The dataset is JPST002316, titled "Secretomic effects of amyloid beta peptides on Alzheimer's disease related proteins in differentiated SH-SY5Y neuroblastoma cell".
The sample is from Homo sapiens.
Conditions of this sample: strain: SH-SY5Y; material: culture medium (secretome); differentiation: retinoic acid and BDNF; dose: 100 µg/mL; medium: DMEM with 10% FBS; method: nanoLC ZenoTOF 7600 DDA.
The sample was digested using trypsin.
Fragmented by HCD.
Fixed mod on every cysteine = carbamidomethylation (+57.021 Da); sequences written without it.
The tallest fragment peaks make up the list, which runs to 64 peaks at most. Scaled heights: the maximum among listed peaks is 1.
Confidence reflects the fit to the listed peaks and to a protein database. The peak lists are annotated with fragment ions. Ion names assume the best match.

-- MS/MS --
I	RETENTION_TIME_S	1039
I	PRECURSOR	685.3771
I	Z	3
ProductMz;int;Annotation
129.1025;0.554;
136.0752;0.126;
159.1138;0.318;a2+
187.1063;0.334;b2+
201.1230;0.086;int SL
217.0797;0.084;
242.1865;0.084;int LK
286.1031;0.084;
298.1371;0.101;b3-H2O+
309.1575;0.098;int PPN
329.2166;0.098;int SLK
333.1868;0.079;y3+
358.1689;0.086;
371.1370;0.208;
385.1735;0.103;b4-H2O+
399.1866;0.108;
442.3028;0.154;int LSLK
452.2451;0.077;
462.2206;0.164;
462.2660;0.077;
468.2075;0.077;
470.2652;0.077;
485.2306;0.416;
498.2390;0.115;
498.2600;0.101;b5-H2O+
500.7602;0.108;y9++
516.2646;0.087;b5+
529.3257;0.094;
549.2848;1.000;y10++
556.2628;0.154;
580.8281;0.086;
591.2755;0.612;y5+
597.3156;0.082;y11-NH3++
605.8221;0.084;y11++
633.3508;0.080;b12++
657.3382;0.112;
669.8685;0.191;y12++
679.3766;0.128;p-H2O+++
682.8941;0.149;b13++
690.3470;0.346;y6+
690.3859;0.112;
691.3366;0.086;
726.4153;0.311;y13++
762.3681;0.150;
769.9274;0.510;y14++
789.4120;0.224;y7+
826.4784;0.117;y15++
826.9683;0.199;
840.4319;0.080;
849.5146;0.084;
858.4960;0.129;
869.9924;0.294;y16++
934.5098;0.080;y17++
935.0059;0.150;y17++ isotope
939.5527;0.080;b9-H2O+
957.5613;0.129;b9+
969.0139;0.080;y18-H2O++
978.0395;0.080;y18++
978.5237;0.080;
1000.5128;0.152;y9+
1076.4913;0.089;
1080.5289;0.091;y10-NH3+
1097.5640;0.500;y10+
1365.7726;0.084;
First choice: VSESLSLKLPPNVVEESAR - 99%
Modified residues: none | Chemical formula: C89H152N24O31 | Precursor mass error: +1.9 ppm | Matched intensity: 66% | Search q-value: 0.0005 | Source protein: Alpha-2-macroglobulin (A2M, Q7SIH1) | Location: 964-982 | Protein's organism: Bos taurus | Observed mass: 2053.109 Da | Order not fixed by the main ion series: P11-N12, S17-R19